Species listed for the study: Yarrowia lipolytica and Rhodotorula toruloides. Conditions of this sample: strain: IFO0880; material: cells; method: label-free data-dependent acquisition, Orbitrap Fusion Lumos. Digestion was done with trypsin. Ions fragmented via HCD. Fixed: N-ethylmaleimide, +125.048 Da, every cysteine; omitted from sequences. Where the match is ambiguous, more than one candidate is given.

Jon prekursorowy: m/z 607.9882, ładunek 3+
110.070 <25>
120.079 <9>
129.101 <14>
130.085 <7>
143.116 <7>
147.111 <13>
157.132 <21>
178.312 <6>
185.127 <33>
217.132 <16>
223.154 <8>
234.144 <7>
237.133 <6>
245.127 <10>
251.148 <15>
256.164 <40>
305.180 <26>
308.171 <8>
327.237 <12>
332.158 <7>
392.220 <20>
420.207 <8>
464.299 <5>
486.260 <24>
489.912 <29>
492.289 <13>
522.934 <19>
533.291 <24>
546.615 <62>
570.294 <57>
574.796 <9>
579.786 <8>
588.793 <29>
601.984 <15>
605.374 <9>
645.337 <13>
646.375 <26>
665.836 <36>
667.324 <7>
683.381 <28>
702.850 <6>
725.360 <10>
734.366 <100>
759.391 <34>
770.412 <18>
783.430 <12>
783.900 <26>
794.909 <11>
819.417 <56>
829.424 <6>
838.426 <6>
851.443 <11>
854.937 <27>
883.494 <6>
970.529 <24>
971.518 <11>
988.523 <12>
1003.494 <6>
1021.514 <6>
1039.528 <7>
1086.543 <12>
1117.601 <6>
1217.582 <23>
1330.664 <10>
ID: LAAVHLMDSTHILDASK (prob. 99%)
Modified residues: none; Explained intensity: 81%; Bond coverage: 15 of 16; Observed mass: 1820.943 Da; Residues whose order the peaks leave open: S9-T10
Peaks accounted for:
m/z 147.111: y1 +K
m/z 234.144: y2 +S
m/z 305.180: y3 +A
m/z 420.207: y4 +D
m/z 533.291: y5 +L
m/z 646.375: y6 +I
m/z 783.430: y7 +H
m/z 392.220: y7^2
m/z 971.518: y9 +ST
m/z 486.260: y9^2
m/z 1086.543: y10 +D
m/z 1217.582: y11 +M
m/z 1330.664: y12 +L
m/z 665.836: y12^2
m/z 734.366: y13^2 +H
m/z 783.900: y14^2 +V
m/z 522.934: y14^3
m/z 819.417: y15^2 +A
m/z 546.615: y15^3
m/z 854.937: y16^2 +A
m/z 570.294: y16^3
m/z 185.127: b2 +LA
m/z 256.164: b3 +A
m/z 492.289: b5 +VH
m/z 605.374: b6 +L
m/z 851.443: b8 +MD
m/z 1039.528: b10 +ST
m/z 588.793: b11^2 +H
m/z 645.337: b12^2 +I
m/z 759.391: b14^2 +LD
m/z 794.909: b15^2 +A
m/z 838.426: b16^2 +S
m/z 129.101: y1-H2O
m/z 130.085: y1-NH3
m/z 725.360: y13-H2O^2
m/z 1021.514: b10-H2O
m/z 579.786: b11-H2O^2
m/z 829.424: b16-H2O^2
m/z 157.132: a2
m/z 464.299: a5
m/z 601.984: precursor-H2O^3
m/z 223.154: internal HL-CO
m/z 237.133: internal VH
m/z 251.148: internal HL
m/z 308.171: internal AVH
m/z 110.070: imm. H